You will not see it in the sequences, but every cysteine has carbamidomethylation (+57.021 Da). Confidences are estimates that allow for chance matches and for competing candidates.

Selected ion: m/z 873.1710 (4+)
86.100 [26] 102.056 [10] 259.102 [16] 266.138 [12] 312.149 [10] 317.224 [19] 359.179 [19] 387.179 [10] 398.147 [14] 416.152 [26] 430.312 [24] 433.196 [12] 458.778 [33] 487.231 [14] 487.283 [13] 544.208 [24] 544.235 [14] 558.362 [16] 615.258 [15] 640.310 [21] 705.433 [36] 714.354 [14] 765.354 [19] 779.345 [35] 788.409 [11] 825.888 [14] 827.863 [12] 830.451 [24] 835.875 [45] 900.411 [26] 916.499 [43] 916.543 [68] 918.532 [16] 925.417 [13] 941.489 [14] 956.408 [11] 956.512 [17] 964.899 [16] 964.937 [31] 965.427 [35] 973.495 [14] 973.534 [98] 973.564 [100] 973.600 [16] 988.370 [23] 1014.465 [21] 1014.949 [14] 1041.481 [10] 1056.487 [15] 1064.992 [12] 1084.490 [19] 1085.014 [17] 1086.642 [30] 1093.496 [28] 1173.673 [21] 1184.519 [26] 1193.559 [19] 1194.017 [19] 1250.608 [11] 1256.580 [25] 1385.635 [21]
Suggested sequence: YDHQAEEDLRNWIEEVTGMSIGPNFQLGLK (99%)
Chemical formula: C154H233N41O50S
Precursor mass error: -3.5 ppm
Matched intensity: 56%
Bonds covered: 19 of 29
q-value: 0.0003
From protein: Calponin-3 (CNN3, Q15417)
Organism: Homo sapiens
Peak assignments:
* 86.100 = L/I immonium
* 102.056 = E immonium
* 317.224 = y3
* 398.147 = b3-H2O
* 416.152 = b3
* 430.312 = y4
* 458.778 = y8++
* 487.231 = PNFQ internal
* 487.283 = y9++
* 544.208 = b4
* 558.362 = y5
* 615.258 = b5
* 705.433 = y6
* 779.345 = b12++
* 835.875 = b13++
* 900.411 = b14++
* 916.543 = y8
* 956.408 = b15-NH3++
* 956.512 = y9-NH3
* 964.937 = b15++
* 973.534 = y9
* 988.370 = b8
* 1014.465 = b16++
* 1056.487 = b17-NH3++
* 1064.992 = b17++
* 1084.490 = b18-H2O++
* 1086.642 = y10
* 1093.496 = b18++
* 1173.673 = y11
* 1194.017 = b20-NH3++

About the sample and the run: Species sampled: Homo sapiens. Conditions of this sample: material: induced pluripotent stem cells; strain: 32R1-P32. Peptides were produced with trypsin as the protease. Tandem mass spectra were obtained on TripleTOF 5600.